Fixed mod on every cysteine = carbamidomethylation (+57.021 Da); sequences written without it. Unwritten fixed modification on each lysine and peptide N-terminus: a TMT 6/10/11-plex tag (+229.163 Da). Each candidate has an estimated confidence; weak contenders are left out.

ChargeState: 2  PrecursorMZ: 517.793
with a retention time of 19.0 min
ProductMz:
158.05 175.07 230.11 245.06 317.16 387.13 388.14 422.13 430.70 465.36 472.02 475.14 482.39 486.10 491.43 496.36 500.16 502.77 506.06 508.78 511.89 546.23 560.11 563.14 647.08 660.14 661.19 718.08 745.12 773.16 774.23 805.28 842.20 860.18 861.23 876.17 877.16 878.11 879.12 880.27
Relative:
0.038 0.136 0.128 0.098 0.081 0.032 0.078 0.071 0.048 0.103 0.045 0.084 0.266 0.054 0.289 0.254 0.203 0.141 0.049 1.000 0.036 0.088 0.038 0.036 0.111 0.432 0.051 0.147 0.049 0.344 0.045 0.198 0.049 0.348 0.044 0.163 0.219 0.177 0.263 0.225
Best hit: SASANISR
Est. probability: 99%
Mods: only the fixed ones
Theoretical neutral mass: 1033.5719 Da
Intensity explained: 52%
Bonds covered: 7 of 7
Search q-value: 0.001
From protein: Potassium voltage-gated channel subfamily KQT member 5 (Kcnq5, Q9JK45)
Position in protein: 680-687
Species: Mus musculus
Measured neutral mass: 1033.571 Da
Fragment matches: 508.78 = prec-H2O 2+ | 660.14 = b5 | 860.18 = b7 | 773.16 = b6 | 718.08 = y7 | 175.07 = y1 | 647.08 = y6 | 245.06 = y4 2+ or y2-NH3 | 546.23 = b4 | 475.14 = b3 | 317.16 = b1 | 388.14 = b2 | 661.19 = b5 M+1 | 842.20 = b7-H2O | 472.02 = y4-NH3 | 774.23 = b6 M+1 | 861.23 = b7 M+1 | 560.11 = y5 | 158.05 = y1-NH3

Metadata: Species: Mus musculus. Enzymatic digestion was performed using trypsin. Method used for fragmentation: CID. Fragment masses are of low resolution, good to about 0.5 m/z.